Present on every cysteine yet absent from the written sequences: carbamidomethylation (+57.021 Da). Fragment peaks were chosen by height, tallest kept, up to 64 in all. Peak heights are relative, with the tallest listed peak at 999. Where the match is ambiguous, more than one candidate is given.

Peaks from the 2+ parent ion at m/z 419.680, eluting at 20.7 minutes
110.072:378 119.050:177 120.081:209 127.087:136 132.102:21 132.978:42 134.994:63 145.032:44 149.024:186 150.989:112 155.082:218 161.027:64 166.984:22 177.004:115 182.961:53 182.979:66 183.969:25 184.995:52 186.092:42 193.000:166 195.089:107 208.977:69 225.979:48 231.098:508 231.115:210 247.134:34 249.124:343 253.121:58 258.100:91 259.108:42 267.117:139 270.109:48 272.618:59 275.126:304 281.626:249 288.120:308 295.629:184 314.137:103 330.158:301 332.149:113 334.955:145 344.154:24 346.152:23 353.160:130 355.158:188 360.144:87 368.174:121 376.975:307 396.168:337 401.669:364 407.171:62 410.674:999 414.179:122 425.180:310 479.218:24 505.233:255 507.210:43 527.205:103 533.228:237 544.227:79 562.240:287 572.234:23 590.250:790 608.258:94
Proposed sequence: EFHHGPD (prob. 99%)
Modified residues: none
Elemental formula: C37H47N11O12
Monoisotopic mass: 837.3406 Da
Matched intensity: 66%
Bond coverage: 6 of 6
From protein: Endoplasmic reticulum resident protein 44 (ERP44, Q9BS26)
Position in protein: 359-365
Observed mass: 837.345 Da
Order taken from the database: none
Peak labels:
y2: 231.098
y3: 288.120
y4: 425.180
y5: 562.240
y5++: 281.626
y6++: 355.158
b3: 414.179
b5: 608.258
b6++: 353.160
y3-H2O: 270.109
y4-H2O: 407.171
y5-H2O: 544.227
y5-H2O++: 272.618
y6-H2O++: 346.152
b2-H2O: 259.108
b3-H2O: 396.168
b4-H2O: 533.228
b4-H2O++: 267.117
b5-H2O: 590.250
b5-H2O++: 295.629
b6-H2O++: 344.154
a2: 249.124
parent-H2O++: 410.674
internal GP-CO: 127.087
internal GP: 155.082
internal HG: 195.089
internal HH: 275.126
internal HHG: 332.149
internal FHHG: 479.218
immonium H: 110.072
immonium F: 120.081

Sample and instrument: Species: Homo sapiens. Peptides were fragmented with HCD.